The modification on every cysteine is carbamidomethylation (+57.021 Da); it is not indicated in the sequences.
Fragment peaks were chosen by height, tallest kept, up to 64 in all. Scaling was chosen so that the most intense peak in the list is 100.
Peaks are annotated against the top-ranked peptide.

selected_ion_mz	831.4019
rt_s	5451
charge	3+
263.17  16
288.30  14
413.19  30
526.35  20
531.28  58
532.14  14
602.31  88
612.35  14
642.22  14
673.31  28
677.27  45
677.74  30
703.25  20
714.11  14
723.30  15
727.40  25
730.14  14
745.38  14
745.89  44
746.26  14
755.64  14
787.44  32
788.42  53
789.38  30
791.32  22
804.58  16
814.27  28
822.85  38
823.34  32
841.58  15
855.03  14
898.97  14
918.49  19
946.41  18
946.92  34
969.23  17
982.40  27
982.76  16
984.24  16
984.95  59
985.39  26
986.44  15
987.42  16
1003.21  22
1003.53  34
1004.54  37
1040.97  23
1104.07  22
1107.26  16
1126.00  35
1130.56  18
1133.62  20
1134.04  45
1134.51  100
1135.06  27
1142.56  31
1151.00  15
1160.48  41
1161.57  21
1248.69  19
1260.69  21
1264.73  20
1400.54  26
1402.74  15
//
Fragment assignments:
288.30 → y(2)
413.19 → b(4)
526.35 → b(5)
531.28 → y(4)
532.14 → y(4) iso1
602.31 → y(5)
612.35 → a(7) or y(16)-H2O+++
673.31 → y(6)
677.27 → y(12)++
745.38 → b(14)++ or y(13)++
787.44 → y(7)
946.41 → b(18)++ or y(17)-H2O++
984.24 → y(18)++
1003.53 → b(10) or y(9)
1040.97 → y(19)++
1133.62 → y(21)++
1151.00 → b(22)-NH3++ or b(22)-H2O++
Potential peptides:
1. IIGELGGYISHDAYSENAANELR, probability 99%
Modified residues: none
Mass error: -5.6 ppm
Explained intensity: 28%
Cleavages seen: 9 of 22
From protein: Nucleoporin Nup133/Nup155-like C-terminal domain-containing protein (AB1Y20_014887, A0AB34JWT0)
Stretches of unproven order: G3-E4, G6-H11, D12-E16, N20-E21, L22-R23

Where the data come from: Organism: Prymnesium parvum. Sample conditions: strain: 12B1; material: lyophilized cell pellet; extract: tryptic peptides (urea/SDS lysate). Proteolytic enzyme: trypsin. Instrument and fragmentation method: Orbitrap Fusion, CID. Fragment tolerance: 0.5 m/z.